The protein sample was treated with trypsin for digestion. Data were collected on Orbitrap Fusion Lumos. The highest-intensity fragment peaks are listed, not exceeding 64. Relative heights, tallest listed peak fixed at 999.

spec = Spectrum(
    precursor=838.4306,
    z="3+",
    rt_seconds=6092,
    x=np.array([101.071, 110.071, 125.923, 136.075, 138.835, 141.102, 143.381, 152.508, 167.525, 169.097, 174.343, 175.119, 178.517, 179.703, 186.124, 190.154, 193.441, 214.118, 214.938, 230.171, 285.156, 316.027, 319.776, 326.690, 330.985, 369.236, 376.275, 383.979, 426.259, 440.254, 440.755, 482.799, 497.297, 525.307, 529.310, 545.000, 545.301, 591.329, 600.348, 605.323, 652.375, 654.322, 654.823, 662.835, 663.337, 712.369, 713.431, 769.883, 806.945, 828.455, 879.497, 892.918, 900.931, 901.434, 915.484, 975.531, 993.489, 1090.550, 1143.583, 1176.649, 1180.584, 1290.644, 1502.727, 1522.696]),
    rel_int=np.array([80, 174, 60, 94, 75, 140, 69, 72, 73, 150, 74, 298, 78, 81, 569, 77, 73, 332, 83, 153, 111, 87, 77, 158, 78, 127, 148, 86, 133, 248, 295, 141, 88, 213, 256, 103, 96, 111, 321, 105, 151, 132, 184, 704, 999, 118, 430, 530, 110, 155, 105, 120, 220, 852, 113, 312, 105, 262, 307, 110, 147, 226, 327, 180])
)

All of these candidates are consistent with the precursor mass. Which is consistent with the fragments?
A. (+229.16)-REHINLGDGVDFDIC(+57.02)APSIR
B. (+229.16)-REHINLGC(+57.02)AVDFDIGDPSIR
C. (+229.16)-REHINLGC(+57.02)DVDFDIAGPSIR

(C)
Series b and y, matched ions: 6 for A, 7 for B and 17 for C.

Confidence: 99%
Annotated peaks: 663.337 -> b9++ isotope | 662.835 -> b9++ | 769.883 -> b11++ | 713.431 -> y7 | 600.348 -> y6 | 975.531 -> y9 | 175.119 -> y1 | 1090.550 -> y10 | 529.310 -> y5 | 440.254 -> b5++ | 900.931 -> b13++ | 525.307 -> b7++ | 654.823 -> b9-NH3++ isotope | 110.071 -> imm(H) | 326.690 -> b3++ | 828.455 -> y8 | 230.171 -> intact tag | 652.375 -> b3 | 654.322 -> b9-NH3++ | 712.369 -> b10++ | 285.156 -> internal NLG | 605.323 -> b8++ | 879.497 -> b5